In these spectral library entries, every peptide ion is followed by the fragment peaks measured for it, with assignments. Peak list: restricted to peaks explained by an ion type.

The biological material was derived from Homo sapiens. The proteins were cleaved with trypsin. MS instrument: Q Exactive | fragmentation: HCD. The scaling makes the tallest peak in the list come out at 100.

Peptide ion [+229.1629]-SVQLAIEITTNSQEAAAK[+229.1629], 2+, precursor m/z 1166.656
    728.450   100 = b5
    544.329   74 = b3
    657.413   70 = b4
    230.170   55 = whole tag
    970.576   52 = b7
    376.275   43 = y1
    447.312   39 = y2
    317.203   35 = b1
    841.533   34 = b6
    416.271   34 = b2
    518.350   29 = y3
    589.387   25 = y4
    1083.659   22 = b8
    1604.872   18 = y13
    1249.651   17 = y10
    388.275   10 = a2
    629.417   9 = a4
    1491.780   9 = y12
    933.520   9 = y7
    718.427   9 = y5
    1675.892   8 = y14
    1184.702   7 = b9
    942.581   6 = a7
    1047.564   6 = y8
    1148.607   6 = y9
    289.207   6 = a1
    243.134   4 = int. IE
Confidence: 99%